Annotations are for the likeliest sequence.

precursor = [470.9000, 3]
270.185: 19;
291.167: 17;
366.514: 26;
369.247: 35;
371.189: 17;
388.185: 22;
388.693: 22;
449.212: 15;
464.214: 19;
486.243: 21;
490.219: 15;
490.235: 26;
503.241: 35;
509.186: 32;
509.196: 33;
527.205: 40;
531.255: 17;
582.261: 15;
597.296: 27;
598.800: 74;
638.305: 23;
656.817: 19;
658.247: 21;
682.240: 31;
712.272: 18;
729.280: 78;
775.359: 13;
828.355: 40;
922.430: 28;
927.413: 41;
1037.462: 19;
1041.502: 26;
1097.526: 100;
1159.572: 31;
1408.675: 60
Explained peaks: 291.167 = y3; 366.514 = y11^3; 369.247 = VVGL internal; 371.189 = b4; 464.214 = y9^2; 509.196 = y5-H2O; 527.205 = y5; 598.800 = y12^2; 658.247 = y6; 729.280 = y7; 828.355 = y8; 927.413 = y9; 1097.526 = y11
Proposed sequence: DVVGLVVAMPDGSK + an aluminium ion in place of three protons (+23.958 Da) (site open), probability 90%
Protein match: Tail fiber protein (A0A6M4B9N9); Location: 96-109; Observed mass: 1409.678 Da

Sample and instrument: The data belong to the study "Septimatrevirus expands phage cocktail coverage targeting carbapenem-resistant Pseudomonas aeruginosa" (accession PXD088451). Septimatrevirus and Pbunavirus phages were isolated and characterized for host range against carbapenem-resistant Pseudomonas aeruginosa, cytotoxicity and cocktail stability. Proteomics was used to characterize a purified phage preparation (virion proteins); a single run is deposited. Enzyme used for proteolysis: trypsin. Tandem mass spectra were obtained on timsTOF HT.